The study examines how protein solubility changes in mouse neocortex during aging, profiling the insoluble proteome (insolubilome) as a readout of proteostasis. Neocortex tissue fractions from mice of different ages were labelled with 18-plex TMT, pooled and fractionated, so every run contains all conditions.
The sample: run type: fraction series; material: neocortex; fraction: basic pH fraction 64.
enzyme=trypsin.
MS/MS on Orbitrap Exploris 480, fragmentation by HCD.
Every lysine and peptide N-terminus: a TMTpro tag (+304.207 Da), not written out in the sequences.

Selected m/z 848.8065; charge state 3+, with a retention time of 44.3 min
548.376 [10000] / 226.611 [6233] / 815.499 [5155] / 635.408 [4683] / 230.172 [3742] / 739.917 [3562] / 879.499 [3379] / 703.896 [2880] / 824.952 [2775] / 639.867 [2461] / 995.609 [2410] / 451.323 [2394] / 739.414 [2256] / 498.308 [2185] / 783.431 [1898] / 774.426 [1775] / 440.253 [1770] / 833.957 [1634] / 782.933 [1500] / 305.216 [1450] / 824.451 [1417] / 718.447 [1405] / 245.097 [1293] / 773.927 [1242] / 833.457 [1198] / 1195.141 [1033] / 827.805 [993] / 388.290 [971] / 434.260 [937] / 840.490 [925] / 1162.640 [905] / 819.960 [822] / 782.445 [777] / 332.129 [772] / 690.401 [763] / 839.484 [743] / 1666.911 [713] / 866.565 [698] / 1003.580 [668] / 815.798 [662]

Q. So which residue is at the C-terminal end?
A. That is lysine (K).

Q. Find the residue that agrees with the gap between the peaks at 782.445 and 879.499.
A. The gap comes to 97.054. The residue that fits is proline (P), residue mass 97.053.

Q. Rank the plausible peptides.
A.
1. EKEPGEQASTPM(+15.99)SPK (99%)

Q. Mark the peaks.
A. 548.376 = y2, 815.499 = y5-CH4SO, 635.408 = y3, 739.917 = b8++ 13C, 879.499 = y5, 703.896 = b7++, 824.952 = b10-H2O++ 13C, 639.867 = b6++, 995.609 = b3, 451.323 = y1, 739.414 = b8++, 498.308 = b3++, 783.431 = b9++ 13C, 774.426 = b9-H2O++ 13C, 440.253 = y5++, 833.957 = b10++ 13C, 782.933 = b9++, 305.216 = cleaved tag, 824.451 = b10-H2O++, 718.447 = y4-CH4SO, 245.097 = int. PM(+15.99), 773.927 = b9-H2O++, 833.457 = b10++, 434.260 = b1, 782.445 = y4, 332.129 = int. PM(+15.99)S, 866.565 = b2, 1003.580 = y7-CH4SO

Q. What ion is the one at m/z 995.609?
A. Ion: b3. m/z: 995.609. Corresponds to the first 3 residues (EKE), charge 1+.